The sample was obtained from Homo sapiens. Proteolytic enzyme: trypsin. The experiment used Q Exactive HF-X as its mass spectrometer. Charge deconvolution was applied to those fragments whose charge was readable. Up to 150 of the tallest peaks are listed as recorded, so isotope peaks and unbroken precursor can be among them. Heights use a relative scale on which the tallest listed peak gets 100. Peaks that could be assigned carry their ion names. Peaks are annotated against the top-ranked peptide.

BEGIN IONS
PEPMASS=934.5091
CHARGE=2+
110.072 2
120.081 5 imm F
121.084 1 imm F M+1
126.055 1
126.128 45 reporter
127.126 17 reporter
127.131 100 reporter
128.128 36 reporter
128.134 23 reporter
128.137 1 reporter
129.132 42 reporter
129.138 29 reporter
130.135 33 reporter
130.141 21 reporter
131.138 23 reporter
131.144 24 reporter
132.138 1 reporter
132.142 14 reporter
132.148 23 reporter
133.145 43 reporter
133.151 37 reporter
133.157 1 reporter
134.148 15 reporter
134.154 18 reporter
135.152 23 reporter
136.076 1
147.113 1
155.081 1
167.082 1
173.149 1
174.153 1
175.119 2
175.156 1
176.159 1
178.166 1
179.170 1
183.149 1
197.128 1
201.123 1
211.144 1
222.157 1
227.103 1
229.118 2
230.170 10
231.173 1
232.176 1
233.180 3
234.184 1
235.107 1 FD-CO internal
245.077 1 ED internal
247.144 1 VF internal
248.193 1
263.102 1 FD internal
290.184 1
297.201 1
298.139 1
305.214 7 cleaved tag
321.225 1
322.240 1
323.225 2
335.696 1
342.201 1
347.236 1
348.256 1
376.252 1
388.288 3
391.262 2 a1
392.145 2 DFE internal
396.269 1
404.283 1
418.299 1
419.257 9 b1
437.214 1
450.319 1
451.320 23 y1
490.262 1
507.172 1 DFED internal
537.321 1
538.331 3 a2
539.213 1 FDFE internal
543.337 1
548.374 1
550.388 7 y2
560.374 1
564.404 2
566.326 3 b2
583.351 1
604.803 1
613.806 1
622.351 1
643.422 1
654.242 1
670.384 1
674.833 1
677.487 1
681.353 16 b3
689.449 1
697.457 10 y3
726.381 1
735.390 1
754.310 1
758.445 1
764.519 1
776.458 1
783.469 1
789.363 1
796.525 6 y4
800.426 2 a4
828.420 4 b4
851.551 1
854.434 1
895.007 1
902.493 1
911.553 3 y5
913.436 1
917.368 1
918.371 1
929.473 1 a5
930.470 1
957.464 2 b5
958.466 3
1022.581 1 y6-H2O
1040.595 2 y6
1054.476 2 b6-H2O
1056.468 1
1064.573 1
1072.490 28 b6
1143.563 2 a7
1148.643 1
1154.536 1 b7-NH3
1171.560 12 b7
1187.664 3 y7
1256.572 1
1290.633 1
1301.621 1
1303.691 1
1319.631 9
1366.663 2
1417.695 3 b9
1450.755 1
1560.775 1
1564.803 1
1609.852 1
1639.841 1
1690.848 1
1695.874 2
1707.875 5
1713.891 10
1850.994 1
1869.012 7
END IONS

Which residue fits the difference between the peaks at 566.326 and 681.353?
Peak-to-peak difference 115.027; matches aspartate (D), residue mass 115.027.

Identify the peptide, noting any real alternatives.
[TMTpro]-NFDFEDVFVK[TMTpro] 0.99

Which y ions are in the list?
y1, y2, y3, y4, y5, y6 and y7.

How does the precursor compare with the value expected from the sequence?
Computed m/z 934.5079, giving +1.3 ppm error.

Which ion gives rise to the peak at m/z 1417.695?
For m/z 1417.695, the assignment is b9: the first 9 residues (NFDFEDVFV), charge 1+.

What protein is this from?
NADH dehydrogenase [ubiquinone] 1 alpha subcomplex subunit 9, mitochondrial (NDUFA9, Q16795), residues 138 to 147.